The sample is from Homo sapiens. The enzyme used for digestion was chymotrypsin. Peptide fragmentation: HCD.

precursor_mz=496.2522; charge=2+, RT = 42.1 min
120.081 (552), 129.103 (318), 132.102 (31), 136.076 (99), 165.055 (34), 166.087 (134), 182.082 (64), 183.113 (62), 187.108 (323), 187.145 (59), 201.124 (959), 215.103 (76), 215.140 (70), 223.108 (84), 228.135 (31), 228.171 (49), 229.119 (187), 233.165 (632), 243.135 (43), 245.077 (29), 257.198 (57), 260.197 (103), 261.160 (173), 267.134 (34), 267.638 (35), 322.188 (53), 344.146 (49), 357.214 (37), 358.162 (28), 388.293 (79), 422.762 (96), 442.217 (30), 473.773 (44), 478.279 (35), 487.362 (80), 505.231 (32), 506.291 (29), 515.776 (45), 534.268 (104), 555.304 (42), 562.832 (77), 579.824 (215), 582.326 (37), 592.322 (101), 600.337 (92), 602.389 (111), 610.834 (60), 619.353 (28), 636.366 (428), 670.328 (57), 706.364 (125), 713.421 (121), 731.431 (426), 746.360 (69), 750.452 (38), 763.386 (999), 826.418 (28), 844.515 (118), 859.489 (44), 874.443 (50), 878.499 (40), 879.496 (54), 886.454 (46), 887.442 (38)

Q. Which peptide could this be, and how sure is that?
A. DLGNNRVGF
Est. probability: 99%
Other possibilities: nothing close

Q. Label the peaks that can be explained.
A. 120.08: immonium F, 166.09: y1, 201.12: a2, 223.11: y2, 229.12: b2, 442.22: internal GNNR, 478.28: y4, 592.32: y5, 670.33: b6, 706.36: y6, 746.36: y7-NH3, 763.39: y7, 826.42: b8

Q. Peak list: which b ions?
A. b2, b6 and b8.

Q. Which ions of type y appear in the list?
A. y1, y2, y4, y5, y6 and y7.